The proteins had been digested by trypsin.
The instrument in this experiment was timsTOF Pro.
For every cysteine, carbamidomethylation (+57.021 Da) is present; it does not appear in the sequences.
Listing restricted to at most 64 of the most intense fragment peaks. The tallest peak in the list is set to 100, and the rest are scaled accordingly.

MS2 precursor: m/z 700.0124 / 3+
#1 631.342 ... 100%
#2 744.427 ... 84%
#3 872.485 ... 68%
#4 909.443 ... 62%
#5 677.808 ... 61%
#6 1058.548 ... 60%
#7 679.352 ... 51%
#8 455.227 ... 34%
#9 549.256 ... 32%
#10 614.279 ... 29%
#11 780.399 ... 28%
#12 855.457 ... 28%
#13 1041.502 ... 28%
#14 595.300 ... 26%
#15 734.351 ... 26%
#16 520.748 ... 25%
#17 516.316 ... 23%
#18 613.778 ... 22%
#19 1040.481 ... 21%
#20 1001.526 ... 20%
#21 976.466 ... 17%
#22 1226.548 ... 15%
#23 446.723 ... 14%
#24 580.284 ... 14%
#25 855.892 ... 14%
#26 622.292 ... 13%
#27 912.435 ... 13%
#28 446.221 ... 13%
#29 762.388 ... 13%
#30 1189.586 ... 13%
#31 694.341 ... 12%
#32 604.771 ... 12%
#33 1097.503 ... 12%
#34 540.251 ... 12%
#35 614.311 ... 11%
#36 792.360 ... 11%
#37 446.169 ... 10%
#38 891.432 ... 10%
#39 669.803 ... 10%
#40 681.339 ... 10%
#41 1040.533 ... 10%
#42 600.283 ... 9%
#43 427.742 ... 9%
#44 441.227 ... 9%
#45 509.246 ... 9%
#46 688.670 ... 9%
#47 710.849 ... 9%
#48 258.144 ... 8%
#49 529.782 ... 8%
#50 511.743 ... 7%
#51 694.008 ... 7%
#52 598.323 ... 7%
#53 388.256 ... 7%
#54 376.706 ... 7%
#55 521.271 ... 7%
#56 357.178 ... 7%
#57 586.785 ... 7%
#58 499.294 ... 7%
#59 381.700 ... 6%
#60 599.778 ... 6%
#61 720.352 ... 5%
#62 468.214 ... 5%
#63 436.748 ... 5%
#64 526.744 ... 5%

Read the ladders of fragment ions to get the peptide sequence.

The neutral mass calculated from the precursor m/z 700.0124 and charge 3+ is 2097.015 Da.

y series, C-terminal end first, starting from the mass of water plus a proton (19.018):
y ion 388.256: +369.238 = a gap that this step does not resolve
y ion 516.316: +128.060 = Q
y ion 631.342: +115.026 = D
y ion 744.427: +113.085 = L/I
y ion 872.485: +128.058 = Q
y ion 1001.526: +129.041 = E
y ion 1058.548: +57.022 = G
y ion 1189.586: +131.038 = M
Last y ion to whole peptide (MH+): 908.44 = a gap that this step does not resolve

b ions read from the N-terminal end; the starting point is a proton (1.007):
b ion 509.246: +508.239 = a gap that this step does not resolve
b ion 580.284: +71.038 = A
b ion 679.352: +99.068 = V
b ion 780.399: +101.047 = T
b ion 909.443: +129.044 = E
b ion 1040.481: +131.038 = M
b ion 1097.503: +57.022 = G
b ion 1226.548: +129.045 = E

So far the sequence reads <508.239>AVTEMGEQLDQ<369.238>, with masses in place of the unread parts. Leu and Ile weigh the same, so both are written L.

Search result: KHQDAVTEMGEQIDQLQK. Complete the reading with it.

Gap 508.239 -> KHQD (508.239)
Gap 369.238 -> LQK (369.238)
Calculated mass 2097.016 Da; observed 2097.015 Da.

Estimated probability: 0.99
Peaks accounted for: y5 631.34, y6 744.43, y7 872.49, b8 909.44, b12++ 677.81, y9 1058.55, b6 679.35, b8++ 455.23, b10++ 549.26, b11++ isotope 614.28, b7 780.40, y7-NH3 855.46, y10++ 595.30, b13++ 734.35, b9++ 520.75, y4 516.32, b11++ 613.78, b9 1040.48, y8 1001.53, b17++ 976.47, b11 1226.55, b8-H2O++ isotope 446.72, b5 580.28, b15++ 855.89, b16++ 912.44, b8-H2O++ 446.22, b7-H2O 762.39, y10 1189.59, precursor-NH3+++ 694.34, b11-H2O++ 604.77, b10 1097.50, b10-H2O++ 540.25, y5-NH3 614.31, internal MGEQ 446.17, b8-H2O 891.43, y9-H2O 1040.53, y7-H2O++ 427.74, b4 509.25, y2-NH3 258.14, y9++ 529.78, b9-H2O++ 511.74, precursor-H2O+++ 694.01, y3 388.26, y9-NH3++ 521.27, internal QID 357.18, y10-NH3++ 586.79, y4-NH3 499.29, b7-H2O++ 381.70, y7++ 436.75